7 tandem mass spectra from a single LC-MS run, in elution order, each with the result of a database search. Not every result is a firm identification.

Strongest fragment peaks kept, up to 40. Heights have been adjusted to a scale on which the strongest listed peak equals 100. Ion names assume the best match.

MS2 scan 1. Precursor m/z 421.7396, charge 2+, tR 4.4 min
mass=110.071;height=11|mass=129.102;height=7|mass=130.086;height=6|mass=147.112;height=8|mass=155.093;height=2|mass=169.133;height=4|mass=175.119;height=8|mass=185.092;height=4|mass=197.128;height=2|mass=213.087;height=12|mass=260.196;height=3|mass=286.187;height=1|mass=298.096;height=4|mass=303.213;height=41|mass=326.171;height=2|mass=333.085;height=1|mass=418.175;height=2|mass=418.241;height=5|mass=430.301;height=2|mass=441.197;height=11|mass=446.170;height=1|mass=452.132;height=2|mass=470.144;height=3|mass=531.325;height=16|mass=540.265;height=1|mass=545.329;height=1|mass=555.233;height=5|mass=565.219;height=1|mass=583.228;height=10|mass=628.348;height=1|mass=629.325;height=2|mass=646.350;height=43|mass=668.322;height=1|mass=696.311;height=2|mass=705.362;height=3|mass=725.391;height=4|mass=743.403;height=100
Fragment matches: {"169.13": "a2", "175.12": "y1", "185.09": "internal PD-CO", "197.13": "b2", "213.09": "internal PD", "286.19": "y2-NH3", "303.21": "y2", "326.17": "b6-NH3^2", "418.24": "y3", "441.20": "internal PDLD", "531.33": "y4", "540.27": "b5", "629.33": "y5-NH3", "646.35": "y5", "725.39": "y6-H2O", "743.40": "y6"}
Proposed peptide: VPDLDKR [firm]
Modifications: none | Molecular formula: C36H63N11O12 | Explained intensity: 77%

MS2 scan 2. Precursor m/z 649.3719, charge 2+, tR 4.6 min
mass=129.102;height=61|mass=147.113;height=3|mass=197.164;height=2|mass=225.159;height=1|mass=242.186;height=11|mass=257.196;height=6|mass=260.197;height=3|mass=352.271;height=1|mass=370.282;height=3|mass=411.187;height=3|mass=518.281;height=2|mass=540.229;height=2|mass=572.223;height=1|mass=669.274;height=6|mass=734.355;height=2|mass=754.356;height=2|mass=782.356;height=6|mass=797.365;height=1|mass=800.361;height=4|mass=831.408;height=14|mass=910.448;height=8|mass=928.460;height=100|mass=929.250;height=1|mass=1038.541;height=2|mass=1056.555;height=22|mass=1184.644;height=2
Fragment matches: {"129.10": "y1-H2O", "147.11": "y1", "225.16": "b2-NH3", "242.19": "b2", "257.20": "internal KK", "260.20": "y2", "352.27": "b3-H2O", "370.28": "b3", "411.19": "internal PPTD", "518.28": "y4", "540.23": "internal PPTDE", "572.22": "internal PTDEE", "669.27": "internal PPTDEE", "734.36": "y6", "831.41": "y7", "910.45": "y8-H2O", "928.46": "y8", "1038.54": "b9", "1056.56": "y9", "1184.64": "y10"}
Proposed peptide: LKKPPTDEELK [firm]
Modifications: none | Molecular formula: C58H100N14O19 | Explained intensity: 94%

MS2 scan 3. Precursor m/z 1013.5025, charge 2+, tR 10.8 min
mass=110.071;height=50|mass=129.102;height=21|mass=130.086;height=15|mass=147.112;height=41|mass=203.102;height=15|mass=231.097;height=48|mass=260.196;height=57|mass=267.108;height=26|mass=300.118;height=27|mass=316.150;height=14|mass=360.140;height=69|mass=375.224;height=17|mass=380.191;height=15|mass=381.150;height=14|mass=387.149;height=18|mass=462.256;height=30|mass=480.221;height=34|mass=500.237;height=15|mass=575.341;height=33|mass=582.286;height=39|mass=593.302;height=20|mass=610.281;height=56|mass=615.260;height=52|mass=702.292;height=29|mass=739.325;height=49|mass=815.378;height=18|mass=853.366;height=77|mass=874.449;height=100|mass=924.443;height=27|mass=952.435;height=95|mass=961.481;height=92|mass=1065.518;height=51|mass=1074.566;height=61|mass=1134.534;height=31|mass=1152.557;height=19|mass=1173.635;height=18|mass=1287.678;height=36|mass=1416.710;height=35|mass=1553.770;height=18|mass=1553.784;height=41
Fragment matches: {"110.07": "Imm-H", "129.10": "y1-H2O", "130.09": "y1-NH3", "147.11": "y1", "203.10": "a2", "231.10": "b2", "260.20": "y2", "267.11": "internal HE", "300.12": "internal PSD", "316.15": "internal SDL", "360.14": "b3", "375.22": "y3", "380.19": "internal EIH", "381.15": "internal HEN", "387.15": "internal SPSD", "462.26": "y4", "480.22": "internal HENV", "500.24": "internal PSDLS", "575.34": "y5", "582.29": "a5", "610.28": "b5", "615.26": "internal PSDLSD", "739.33": "b6", "853.37": "b7", "874.45": "y8", "924.44": "a8", "952.44": "b8", "961.48": "y9", "1065.52": "b9", "1074.57": "y10", "1134.53": "b10-H2O", "1152.56": "b10", "1173.64": "y11", "1287.68": "y12", "1416.71": "y13", "1553.78": "y14"}
Proposed peptide: TEEIHENVISPSDLSDIK [firm]
Modifications: none | Molecular formula: C86H140N22O34 | Explained intensity: 94%

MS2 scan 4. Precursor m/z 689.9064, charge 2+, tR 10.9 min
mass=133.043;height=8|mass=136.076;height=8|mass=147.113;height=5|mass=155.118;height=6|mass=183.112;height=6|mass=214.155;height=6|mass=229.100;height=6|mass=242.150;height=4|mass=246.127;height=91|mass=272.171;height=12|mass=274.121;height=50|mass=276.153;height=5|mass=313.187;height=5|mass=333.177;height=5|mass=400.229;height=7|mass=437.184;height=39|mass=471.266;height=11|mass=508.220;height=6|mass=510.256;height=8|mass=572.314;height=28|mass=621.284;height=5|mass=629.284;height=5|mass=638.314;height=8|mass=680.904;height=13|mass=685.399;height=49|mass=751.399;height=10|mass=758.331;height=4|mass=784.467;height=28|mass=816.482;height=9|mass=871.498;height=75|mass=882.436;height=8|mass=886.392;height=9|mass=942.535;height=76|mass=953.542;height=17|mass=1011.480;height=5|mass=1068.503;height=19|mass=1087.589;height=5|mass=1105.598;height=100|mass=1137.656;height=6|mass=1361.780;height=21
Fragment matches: {"147.11": "y1", "214.16": "a2", "242.15": "b2", "276.15": "y2", "313.19": "b3", "333.18": "y3", "400.23": "y8-NH3^2", "680.90": "p-H2O^2", "816.48": "y8", "953.54": "y9", "1137.66": "y11"}
Proposed peptide: QIALHALSLVGEK [good]
Modifications: none | Molecular formula: C62H107N17O18 | Explained intensity: 10%
Likely co-fragmented peptide: NKEQEEQLGEMIQAYEK/3 at m/z 689.66, with y4 510.26, b5 629.28, y5 638.31, y6 751.40, b6 758.33, y7 882.44, b7 886.39, y8 1011.48, y9 1068.50

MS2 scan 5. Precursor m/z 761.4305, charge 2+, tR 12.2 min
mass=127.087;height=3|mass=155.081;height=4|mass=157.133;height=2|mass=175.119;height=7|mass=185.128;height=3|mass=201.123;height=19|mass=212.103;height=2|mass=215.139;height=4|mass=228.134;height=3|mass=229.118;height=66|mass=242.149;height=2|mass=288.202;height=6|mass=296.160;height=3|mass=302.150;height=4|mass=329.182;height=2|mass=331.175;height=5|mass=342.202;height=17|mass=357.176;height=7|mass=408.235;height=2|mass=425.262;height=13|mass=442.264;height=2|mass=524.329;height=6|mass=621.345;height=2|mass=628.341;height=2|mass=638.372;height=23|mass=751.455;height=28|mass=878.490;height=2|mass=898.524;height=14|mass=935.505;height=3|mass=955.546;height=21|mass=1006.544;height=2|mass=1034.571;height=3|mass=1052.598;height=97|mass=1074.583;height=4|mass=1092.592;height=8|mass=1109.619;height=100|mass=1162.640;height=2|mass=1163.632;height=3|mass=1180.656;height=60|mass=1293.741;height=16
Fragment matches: {"127.09": "internal GP-CO", "155.08": "internal GP", "157.13": "internal IA-CO", "175.12": "y1", "185.13": "internal IA", "201.12": "a2", "212.10": "internal GPG", "228.13": "internal IN", "229.12": "b2", "242.15": "internal IAG", "288.20": "y2", "302.15": "internal PGF", "342.20": "b3", "408.24": "y3-NH3", "425.26": "y3", "524.33": "y4", "621.35": "y5-NH3", "628.34": "internal PGFINV", "638.37": "y5", "751.46": "y6", "898.52": "y7", "955.55": "y8", "1052.60": "y9", "1092.59": "y10-NH3", "1109.62": "y10", "1163.63": "y11-NH3", "1180.66": "y11", "1293.74": "y12"}
Proposed peptide: VEIAGPGFINVHLR [firm]
Modifications: none | Molecular formula: C70H112N20O18 | Explained intensity: 93%

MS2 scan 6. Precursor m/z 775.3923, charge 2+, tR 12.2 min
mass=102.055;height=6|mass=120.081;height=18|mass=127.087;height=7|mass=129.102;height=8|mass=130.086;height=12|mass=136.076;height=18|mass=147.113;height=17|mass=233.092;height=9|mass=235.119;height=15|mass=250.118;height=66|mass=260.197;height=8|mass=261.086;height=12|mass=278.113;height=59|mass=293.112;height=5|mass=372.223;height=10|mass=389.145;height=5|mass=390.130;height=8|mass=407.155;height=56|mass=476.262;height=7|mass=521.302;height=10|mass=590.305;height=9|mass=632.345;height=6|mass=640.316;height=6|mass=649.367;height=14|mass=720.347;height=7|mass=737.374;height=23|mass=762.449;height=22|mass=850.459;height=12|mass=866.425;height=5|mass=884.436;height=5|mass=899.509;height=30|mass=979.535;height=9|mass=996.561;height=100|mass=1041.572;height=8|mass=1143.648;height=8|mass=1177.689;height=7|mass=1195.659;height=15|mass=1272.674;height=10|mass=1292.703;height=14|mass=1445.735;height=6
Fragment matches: {"102.06": "Imm-E", "120.08": "Imm-F", "129.10": "y1-H2O", "130.09": "y1-NH3", "136.08": "Imm-Y", "147.11": "y1", "235.12": "internal PH", "250.12": "a2", "260.20": "y2", "261.09": "b2-NH3", "278.11": "b2", "293.11": "internal YE", "389.15": "b3-H2O", "390.13": "b3-NH3", "407.16": "b3", "476.26": "internal PHLQ", "521.30": "y4", "590.31": "internal PHLQN", "632.35": "y5-NH3", "649.37": "y5", "737.37": "internal PHLQNF", "762.45": "y6", "899.51": "y7", "979.54": "y8-NH3", "996.56": "y8", "1272.67": "y10"}
Proposed peptide: NYEFPHLQNFIK [firm]
Modifications: none | Molecular formula: C74H104N18O19 | Explained intensity: 83%

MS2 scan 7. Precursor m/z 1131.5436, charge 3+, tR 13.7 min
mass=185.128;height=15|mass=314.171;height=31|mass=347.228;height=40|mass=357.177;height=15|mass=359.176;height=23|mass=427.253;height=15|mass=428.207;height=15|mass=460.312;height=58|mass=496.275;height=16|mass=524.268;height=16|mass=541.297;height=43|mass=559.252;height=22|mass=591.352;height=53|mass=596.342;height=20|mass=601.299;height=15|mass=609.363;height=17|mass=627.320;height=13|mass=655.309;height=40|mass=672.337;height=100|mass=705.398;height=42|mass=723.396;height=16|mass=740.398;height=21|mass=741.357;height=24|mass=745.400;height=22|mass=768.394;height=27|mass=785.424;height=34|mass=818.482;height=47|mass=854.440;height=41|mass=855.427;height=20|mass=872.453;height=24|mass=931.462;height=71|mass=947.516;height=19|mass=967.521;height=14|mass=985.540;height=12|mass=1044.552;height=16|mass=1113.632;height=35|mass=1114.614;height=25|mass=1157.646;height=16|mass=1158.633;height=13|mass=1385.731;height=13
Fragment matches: {"428.21": "b4", "745.40": "y7", "931.46": "y9", "1044.55": "y10", "1157.65": "y11", "1385.73": "y13"}
Proposed peptide: QPTTHPEETEEELTEQQEVLLGEGALTMPR [tentative]

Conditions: Proteins were subjected to digestion with trypsin. Measured on Orbitrap Fusion Lumos.